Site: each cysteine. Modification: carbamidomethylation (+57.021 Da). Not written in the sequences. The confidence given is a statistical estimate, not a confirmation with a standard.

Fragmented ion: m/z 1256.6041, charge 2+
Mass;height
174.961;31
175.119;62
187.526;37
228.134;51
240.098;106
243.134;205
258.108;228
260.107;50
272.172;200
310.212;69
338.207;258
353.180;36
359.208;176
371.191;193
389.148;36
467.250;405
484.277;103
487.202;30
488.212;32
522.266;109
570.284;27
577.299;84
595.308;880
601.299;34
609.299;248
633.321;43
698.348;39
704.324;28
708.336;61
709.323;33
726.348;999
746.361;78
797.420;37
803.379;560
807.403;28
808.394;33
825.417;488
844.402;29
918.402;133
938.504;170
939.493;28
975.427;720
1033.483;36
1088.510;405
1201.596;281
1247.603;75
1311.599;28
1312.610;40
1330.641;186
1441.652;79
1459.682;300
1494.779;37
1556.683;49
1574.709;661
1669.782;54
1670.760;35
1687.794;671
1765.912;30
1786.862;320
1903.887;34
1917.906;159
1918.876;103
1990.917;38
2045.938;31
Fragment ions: 726.35 (b6); 595.31 (b5); 975.43 (y9); 1687.79 (y15); 1574.71 (y14); 803.38 (y7); 825.42 (b7); 467.25 (b4); 1088.51 (y10); 1786.86 (y16); 1459.68 (y13); 1201.60 (y11); 338.21 (b3); 609.30 (y5); 258.11 (int EQ); 243.13 (int LE); 272.17 (y2); 371.19 (int LEQ); 1330.64 (y12); 938.50 (b8); 1917.91 (y17); 918.40 (y8); 522.27 (y4); 240.10 (int EQ-H2O); 484.28 (int LLEQ); 577.30 (b5-H2O); 746.36 (y6); 1247.60 (precursor-H2O(2+)); 310.21 (a3); 175.12 (y1); 708.34 (b6-H2O); 1669.78 (y15-H2O); 260.11 (int QM); 1556.68 (y14-H2O); 797.42 (a7); 389.15 (int EQM); 353.18 (int LEQ-H2O); 1670.76 (y15-NH3); 601.30 (y11(2+)); 709.32 (b6-NH3); 808.39 (b7-NH3); 487.20 (int IDEE); 844.40 (y15(2+)); 807.40 (b7-H2O)
First choice: (pyro)-QLLEQMVIDEELLGDGHSYSPR
Match probability: 99%
Other contenders: none
Chemical formula: C109H170N28O38S | Precursor neutral mass: 2511.194 Da | Stretches of unproven order: Q1-L3, Y19-S20

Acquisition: This one is from Taeniopygia guttata. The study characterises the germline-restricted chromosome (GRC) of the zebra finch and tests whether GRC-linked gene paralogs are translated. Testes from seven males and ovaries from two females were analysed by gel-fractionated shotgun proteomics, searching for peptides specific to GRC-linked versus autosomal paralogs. Recorded for this sample: run type: fraction series; extract: RIPA buffer protein extract, SDS-PAGE in-gel tryptic digest. Digestion: trypsin. MS/MS on Q Exactive, fragmentation by HCD.